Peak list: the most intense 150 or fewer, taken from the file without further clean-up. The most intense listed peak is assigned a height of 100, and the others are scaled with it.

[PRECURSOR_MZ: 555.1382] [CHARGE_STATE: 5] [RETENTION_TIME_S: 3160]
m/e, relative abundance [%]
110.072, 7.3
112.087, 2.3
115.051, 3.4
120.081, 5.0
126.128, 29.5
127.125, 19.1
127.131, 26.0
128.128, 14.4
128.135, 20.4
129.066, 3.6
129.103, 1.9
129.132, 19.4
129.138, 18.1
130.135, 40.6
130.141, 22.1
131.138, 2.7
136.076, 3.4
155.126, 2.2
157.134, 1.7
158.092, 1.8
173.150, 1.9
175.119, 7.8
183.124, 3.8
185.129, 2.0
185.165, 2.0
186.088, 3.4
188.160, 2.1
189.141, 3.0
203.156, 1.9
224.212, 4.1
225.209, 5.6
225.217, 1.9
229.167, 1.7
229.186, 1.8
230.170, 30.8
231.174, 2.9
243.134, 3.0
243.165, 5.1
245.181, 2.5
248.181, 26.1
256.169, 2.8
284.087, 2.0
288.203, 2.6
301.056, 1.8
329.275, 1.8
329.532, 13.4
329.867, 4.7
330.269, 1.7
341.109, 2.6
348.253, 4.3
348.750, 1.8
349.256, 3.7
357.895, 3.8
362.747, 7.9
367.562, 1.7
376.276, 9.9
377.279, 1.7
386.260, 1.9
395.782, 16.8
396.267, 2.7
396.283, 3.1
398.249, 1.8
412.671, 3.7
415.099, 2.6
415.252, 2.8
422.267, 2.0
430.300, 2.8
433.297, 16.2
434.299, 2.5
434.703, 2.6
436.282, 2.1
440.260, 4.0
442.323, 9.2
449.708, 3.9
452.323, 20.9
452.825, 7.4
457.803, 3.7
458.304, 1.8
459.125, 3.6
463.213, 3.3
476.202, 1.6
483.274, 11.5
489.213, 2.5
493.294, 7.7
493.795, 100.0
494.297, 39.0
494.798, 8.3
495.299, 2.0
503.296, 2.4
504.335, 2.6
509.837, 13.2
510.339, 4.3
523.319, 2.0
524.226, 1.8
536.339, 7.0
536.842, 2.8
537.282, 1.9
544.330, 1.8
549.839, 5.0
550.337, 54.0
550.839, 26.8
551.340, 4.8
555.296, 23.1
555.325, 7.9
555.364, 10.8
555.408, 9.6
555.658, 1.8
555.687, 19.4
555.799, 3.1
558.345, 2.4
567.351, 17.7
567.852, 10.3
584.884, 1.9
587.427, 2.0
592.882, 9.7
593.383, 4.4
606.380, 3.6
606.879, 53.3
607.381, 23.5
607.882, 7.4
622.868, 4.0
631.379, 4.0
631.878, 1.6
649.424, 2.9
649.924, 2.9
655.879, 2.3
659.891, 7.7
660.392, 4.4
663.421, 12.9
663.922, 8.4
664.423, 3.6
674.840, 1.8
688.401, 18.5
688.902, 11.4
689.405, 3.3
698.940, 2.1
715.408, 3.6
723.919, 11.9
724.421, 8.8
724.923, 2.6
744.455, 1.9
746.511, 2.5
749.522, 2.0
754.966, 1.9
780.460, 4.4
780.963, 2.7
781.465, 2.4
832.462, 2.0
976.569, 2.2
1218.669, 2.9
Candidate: [TMT6plex]-K[TMT6plex]HFDILLAGGQDDLK[TMT6plex]GK[TMT6plex] (secure)
Modifications: a TMT 6/10/11-plex tag on the N-terminus, a TMT 6/10/11-plex tag on K1, a TMT 6/10/11-plex tag on K15 and a TMT 6/10/11-plex tag on K17
Theoretical neutral mass: 2770.6517 Da
Share of listed intensity explained: 72%
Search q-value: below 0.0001
Protein match: Serine--glyoxylate transaminase (Synpcc7942_0191, Q31RU6)
Protein's organism: Synechococcus elongatus
Observed mass: 2770.655 Da
Order not fixed by the main ion series: none
Annotation: immonium H (110.072) | GG internal (115.051) | immonium F (120.081) | tag reporter (126.128) | tag reporter (127.125) | tag reporter (127.131) | tag reporter (128.128) | tag reporter (128.135) | AG internal (129.066) | tag reporter (129.132) | tag reporter (129.138) | tag reporter (130.135) | tag reporter (130.141) | tag reporter (131.138) | LA-CO internal (157.134) | GQ-CO internal (158.092) | LA internal (185.129) | GQ internal (186.088) | cleaved tag (230.170) | cleaved tag M+1 (231.174) | b4+++ (329.532) | b4+++ M+1 (329.867) | b2++ (362.747) | y1 (376.276) | y1 M+1 (377.279) | y3++ (395.782) | y3++ M+1 (396.283) | y2 (433.297) | y2 M+1 (434.299) | b3++ (436.282) | y8+++ (440.260) | y4++ (452.323) | y4++ M+1 (452.825) | b4++ (493.795) | b4++ M+1 (494.297) | b4++ M+2 (494.798) | b4++ M+3 (495.299) | y5++ (509.837) | y5++ M+1 (510.339) | b5++ (550.337) | b5++ M+1 (550.839) | b5++ M+2 (551.340) | y6++ (567.351) | y6++ M+1 (567.852) | b1 (587.427) | b6++ (606.879) | b6++ M+1 (607.381) | b6++ M+2 (607.882) | y7-NH3++ (622.868) | y7++ (631.379) | y7++ M+1 (631.878) | y8++ (659.891) | y8++ M+1 (660.392) | b7++ (663.421) | b7++ M+1 (663.922) | b7++ M+2 (664.423) | y9++ (688.401) | y9++ M+1 (688.902) | y9++ M+2 (689.405) | b8++ (698.940) | y10-NH3++ (715.408) | y10++ (723.919) | y10++ M+1 (724.421) | y10++ M+2 (724.923) | y11++ (780.460) | y11++ M+1 (780.963) | y11++ M+2 (781.465)

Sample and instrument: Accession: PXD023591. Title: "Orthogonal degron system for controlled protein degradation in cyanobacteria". The origin of the sample is Synechococcus elongatus PCC 7942 = FACHB-805. Experimental condition: strain: PCC 7942; method: TMT labelling, nanoLC-MS/MS Q Exactive HF-X, HCD DDA; mixed conditions: uninduced, 2 h induced, 4 h induced degron system (3 replicates each). Proteins were digested with trypsin.